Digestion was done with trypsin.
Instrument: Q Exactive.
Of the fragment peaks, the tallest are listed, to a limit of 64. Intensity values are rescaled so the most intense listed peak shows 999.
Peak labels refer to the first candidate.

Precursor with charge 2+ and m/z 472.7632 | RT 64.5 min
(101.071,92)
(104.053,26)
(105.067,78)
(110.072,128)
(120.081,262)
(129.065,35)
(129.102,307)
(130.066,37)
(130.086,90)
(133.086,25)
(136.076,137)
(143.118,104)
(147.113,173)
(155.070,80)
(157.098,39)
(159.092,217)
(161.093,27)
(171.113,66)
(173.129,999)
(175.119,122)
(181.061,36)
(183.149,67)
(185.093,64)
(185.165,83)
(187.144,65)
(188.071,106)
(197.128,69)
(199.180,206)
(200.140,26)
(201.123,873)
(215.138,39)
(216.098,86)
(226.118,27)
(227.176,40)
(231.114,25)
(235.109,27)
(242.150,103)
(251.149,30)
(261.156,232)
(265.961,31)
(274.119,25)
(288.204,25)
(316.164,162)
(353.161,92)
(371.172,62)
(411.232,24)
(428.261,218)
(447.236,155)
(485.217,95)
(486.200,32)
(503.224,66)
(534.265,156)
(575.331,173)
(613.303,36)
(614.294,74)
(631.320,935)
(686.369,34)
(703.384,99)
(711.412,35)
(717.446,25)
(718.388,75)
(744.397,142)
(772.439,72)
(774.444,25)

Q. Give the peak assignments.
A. 129.102 = y1-18, 130.086 = y1-17, 147.113 = y1, 157.098 = int. PS-28, 159.092 = W immonium, 173.129 = a2, 185.093 = int. PS, 199.180 = int. LI-28, 201.123 = b2, 227.176 = int. LI, 261.156 = y2, 274.119 = int. SW, 316.164 = y5^2, 353.161 = int. PSW-18, 371.172 = int. PSW, 447.236 = y3, 485.217 = int. PSWN, 534.265 = y4, 613.303 = y5-18, 614.294 = y5-17, 631.320 = y5, 744.397 = y6

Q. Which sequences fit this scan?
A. SLIPSWNK
Assignment confidence: confident

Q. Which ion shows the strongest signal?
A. m/z 173.129 corresponds to a2, i.e. the first 2 residues (SL), charge 1+, minus CO.

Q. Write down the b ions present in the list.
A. b2.

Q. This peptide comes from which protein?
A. Prolyl 3-hydroxylase OGFOD1 (OGFOD1, Q8N543), residues 199 to 206.

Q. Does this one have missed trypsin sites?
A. No missed cleavages.